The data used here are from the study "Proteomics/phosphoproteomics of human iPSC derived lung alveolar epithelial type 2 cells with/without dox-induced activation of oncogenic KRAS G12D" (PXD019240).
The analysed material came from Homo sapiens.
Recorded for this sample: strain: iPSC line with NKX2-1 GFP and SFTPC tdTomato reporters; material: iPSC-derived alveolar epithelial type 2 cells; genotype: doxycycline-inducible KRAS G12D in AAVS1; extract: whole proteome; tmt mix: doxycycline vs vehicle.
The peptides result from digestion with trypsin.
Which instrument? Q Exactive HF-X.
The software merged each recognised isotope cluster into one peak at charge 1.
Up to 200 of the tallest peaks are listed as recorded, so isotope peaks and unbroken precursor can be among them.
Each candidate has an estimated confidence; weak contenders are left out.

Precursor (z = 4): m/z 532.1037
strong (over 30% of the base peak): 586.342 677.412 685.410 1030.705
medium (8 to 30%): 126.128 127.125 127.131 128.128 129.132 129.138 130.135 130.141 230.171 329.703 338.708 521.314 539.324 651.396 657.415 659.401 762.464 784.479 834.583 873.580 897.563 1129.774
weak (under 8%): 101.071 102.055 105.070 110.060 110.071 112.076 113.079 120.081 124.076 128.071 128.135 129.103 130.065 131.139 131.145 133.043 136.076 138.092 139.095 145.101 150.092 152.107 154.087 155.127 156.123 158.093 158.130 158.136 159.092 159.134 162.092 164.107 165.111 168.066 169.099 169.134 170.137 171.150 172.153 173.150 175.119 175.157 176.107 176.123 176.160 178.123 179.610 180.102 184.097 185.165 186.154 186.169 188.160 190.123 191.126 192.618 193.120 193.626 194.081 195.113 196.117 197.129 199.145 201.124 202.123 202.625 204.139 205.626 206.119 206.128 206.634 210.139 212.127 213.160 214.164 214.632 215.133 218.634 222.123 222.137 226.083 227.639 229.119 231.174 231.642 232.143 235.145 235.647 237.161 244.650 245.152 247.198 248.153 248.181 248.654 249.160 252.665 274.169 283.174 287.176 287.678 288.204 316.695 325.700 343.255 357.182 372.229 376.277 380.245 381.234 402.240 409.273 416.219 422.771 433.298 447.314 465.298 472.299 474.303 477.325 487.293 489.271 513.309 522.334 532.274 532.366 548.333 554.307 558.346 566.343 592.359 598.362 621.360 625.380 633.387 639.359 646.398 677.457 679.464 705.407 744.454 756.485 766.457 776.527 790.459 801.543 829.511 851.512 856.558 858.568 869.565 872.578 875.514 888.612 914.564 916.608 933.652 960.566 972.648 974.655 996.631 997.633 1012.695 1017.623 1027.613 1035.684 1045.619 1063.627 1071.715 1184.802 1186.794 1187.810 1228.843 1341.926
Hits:
1. (tmt)-IENVVLVVPVK(tmt)TK(tmt) 99%
Formula: C91[13C]12H180N19[15N]3O24
Precursor error: +0.1 ppm
Bond coverage: 12 of 12
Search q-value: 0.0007
From protein: Xaa-Pro aminopeptidase 1 (XPNPEP1, Q9NQW7)
Species: Homo sapiens
Residues the ladder does not order: none
Fragment ions: imm E (102.055), tag reporter (126.128), tag reporter (127.125), tag reporter (127.131), tag reporter (128.128), tag reporter (128.135), tag reporter (129.132), tag reporter (129.138), tag reporter (130.135), tag reporter (130.141), tag reporter (131.139), tag reporter (131.145), internal VP-CO (169.134), internal VP-CO M+1 (170.137), internal VV-CO (171.150), internal VV-CO M+1 (172.153), internal VL-CO (185.165), internal VL-CO M+1 (186.169), internal VP (197.129), internal VV (199.145), internal VL (213.160), internal VL M+1 (214.164), tag ion (230.171), tag ion M+1 (231.174), b1 (343.255), y1 (376.277), b2 (472.299), y2 (477.325), a3 (558.346), b3 (586.342), a4 (657.415), b4 (685.410), a5 (756.485), b5 (784.479), y3 (834.583), a6 (869.565), b6 (897.563), y4 (933.652), b7 (996.631), b7 M+1 (997.633), y5-H2O (1012.695), y5 (1030.705), y6 (1129.774), y7 (1228.843), y8 (1341.926)